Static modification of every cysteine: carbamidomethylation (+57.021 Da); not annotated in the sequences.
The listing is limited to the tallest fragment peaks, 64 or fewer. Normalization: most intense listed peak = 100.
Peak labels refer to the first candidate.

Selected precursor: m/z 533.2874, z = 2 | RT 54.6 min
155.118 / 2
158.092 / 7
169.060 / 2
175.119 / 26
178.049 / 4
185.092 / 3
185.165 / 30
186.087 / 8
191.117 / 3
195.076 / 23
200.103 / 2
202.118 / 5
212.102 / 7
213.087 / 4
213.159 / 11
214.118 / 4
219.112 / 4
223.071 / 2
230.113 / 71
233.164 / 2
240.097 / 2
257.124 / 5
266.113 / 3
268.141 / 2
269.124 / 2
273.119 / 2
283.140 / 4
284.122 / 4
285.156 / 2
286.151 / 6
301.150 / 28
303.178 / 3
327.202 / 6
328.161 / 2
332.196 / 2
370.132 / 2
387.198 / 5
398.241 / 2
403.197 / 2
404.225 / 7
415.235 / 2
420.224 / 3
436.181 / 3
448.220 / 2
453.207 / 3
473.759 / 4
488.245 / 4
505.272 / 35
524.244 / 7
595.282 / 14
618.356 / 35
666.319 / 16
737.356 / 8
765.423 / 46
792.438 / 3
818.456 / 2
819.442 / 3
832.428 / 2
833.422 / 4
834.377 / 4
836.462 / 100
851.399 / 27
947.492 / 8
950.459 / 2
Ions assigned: 175.12 y1+ | 303.18 y2+ | 404.23 y3+ | 505.27 y4+ | 618.36 y5+ | 765.42 y6+ | 836.46 y7+ | 230.11 b2+ | 301.15 b3+ | 448.22 b4+ | 158.09 y1-NH3+ | 286.15 y2-NH3+ | 387.20 y3-NH3+ | 488.25 y4-NH3+ | 818.46 y7-H2O+ | 819.44 y7-NH3+ | 947.49 y8-NH3+ | 473.76 y8-H2O++ | 212.10 b2-H2O+ | 213.09 b2-NH3+ | 283.14 b3-H2O+ | 284.12 b3-NH3+ | 202.12 a2+ | 420.22 a4+ | 191.12 internal AF-CO | 200.10 internal QA | 219.11 internal AF | 332.20 internal AFI
Likeliest peptide: TQAFITTQR [99%]
PTMs: none | Molecular formula: C46H76N14O15 | Precursor error: -1.1 ppm | Cleavages seen: 7 of 8 | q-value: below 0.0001 | Residues the ladder does not order: T1-Q2

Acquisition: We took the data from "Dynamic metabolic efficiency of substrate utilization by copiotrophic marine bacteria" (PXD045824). The study covers Alteromonas macleodii and Ruegeria pomeroyi DSS-3. Recorded for this sample: strain: DSS-3; material: cells; medium: acetate. The enzyme used for digestion was trypsin. The spectra were recorded on Orbitrap Fusion.